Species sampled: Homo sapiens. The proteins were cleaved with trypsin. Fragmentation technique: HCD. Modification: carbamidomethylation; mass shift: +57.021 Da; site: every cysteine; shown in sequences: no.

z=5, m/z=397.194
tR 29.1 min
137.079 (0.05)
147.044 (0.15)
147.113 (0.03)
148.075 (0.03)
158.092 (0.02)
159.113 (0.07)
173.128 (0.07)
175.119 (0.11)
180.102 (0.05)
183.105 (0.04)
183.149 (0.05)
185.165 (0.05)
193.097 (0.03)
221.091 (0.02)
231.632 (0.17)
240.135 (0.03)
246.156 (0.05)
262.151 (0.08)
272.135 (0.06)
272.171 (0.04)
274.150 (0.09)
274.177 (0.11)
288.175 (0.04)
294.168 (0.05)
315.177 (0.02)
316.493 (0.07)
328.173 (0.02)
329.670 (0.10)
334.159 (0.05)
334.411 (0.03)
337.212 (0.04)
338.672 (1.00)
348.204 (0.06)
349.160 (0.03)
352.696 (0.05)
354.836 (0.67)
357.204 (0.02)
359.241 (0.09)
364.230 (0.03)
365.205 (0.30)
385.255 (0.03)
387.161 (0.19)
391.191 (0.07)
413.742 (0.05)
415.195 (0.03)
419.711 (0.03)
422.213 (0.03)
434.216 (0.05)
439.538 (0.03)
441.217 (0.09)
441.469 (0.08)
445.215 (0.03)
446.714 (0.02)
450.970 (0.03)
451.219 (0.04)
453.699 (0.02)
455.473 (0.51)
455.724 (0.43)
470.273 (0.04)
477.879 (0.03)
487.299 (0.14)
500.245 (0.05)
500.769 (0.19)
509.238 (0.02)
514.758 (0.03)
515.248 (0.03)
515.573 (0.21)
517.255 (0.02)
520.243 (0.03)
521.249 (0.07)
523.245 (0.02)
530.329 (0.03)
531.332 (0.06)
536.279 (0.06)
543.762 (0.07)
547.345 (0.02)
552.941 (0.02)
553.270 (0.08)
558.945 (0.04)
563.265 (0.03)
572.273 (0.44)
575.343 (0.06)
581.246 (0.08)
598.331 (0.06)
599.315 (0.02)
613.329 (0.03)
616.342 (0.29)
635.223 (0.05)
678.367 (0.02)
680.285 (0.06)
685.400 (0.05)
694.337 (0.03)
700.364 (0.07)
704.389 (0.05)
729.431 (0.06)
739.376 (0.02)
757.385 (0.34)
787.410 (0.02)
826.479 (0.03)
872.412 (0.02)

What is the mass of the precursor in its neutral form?
The value is 1980.934 Da, the product of (m/z − 1.00728) and 5.

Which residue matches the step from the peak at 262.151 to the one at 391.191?
Difference 129.040, in line with glutamate (E) (residue mass 129.043).

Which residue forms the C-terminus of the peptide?
R (arginine).

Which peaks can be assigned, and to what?
m/z 175.12: y1
m/z 262.15: y2
m/z 391.19: y3
m/z 274.15: y4(2+)
m/z 183.11: y4(3+)
m/z 338.67: y5(2+)
m/z 316.49: y7(3+)
m/z 354.84: y8(3+)
m/z 445.22: y10(3+)
m/z 521.25: y12(3+)
m/z 558.95: y13(3+)
m/z 221.09: b2
m/z 158.09: y1-NH3
m/z 329.67: y5-H2O(2+)
m/z 787.41: b7-H2O
m/z 509.24: b9-H2O(2+)
m/z 193.10: a2
m/z 387.16: int DRD
m/z 415.20: int ERE
m/z 500.25: int IDRD

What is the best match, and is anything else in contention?
YGSIIDRDDRDERESR
Confidence in the match: 0.99

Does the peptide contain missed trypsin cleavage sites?
It contains 3, located after R7, R10 and R13.